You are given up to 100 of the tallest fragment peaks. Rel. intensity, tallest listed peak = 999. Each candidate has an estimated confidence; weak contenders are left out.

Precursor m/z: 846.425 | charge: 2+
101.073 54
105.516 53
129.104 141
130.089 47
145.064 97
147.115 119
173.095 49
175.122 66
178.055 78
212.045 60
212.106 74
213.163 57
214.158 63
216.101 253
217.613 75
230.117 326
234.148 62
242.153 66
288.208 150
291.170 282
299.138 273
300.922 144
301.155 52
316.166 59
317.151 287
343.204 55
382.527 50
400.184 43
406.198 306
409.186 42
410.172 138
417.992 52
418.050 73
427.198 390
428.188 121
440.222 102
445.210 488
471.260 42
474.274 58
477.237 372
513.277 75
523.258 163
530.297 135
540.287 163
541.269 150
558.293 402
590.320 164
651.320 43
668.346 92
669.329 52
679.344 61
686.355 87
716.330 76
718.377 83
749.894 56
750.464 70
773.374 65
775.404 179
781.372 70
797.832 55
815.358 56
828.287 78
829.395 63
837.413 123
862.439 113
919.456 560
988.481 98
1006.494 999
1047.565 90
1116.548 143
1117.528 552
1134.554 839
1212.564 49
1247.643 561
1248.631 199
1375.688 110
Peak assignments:
147.115,y1 +K
234.148,y2 +S
291.170,y3 +G
406.198,y4 +D
477.237,y5 +A
590.320,y6 +L
718.377,y7 +Q
775.404,y8 +G
862.439,y9 +S
919.456,y10 +G
1006.494,y11 +S
1134.554,y12 +Q
1247.643,y13 +I
1375.688,y14 +Q
145.064,b2 +SG
216.101,b3 +A
317.151,b4 +T
445.210,b5 +Q
558.293,b6 +I
686.355,b7 +Q
129.104,y1-H2O
130.089,y1-NH3
988.481,y11-H2O
1116.548,y12-H2O
1117.528,y12-NH3
679.344,y14-H2O^2
299.138,b4-H2O
427.198,b5-H2O
428.188,b5-NH3
540.287,b6-H2O
541.269,b6-NH3
668.346,b7-H2O
669.329,b7-NH3
530.297,a6
837.413,prec-H2O^2
173.095,int AT
212.106,int TQ-H2O
214.158,int QI-CO
230.117,int TQ
242.153,int QI
301.155,int ATQ
343.204,int TQI
471.260,int TQIQ
101.073,imm. Q
Match: SGATQIQSGSGQLADGSK (prob. 99%)
Formula: C67H114N22O29 | Theoretical neutral mass: 1690.8122 Da | Matched intensity: 79% | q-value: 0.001 | Protein's organism: Carnobacterium maltaromaticum | Specificity: one end was not made by the enzyme

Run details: Sample conditions: material: bacterial cells; medium: meat simulation medium; time: exponential growth phase. Digestion: trypsin. Instrument used: Q Exactive HF-X. Fragmentation used: HCD.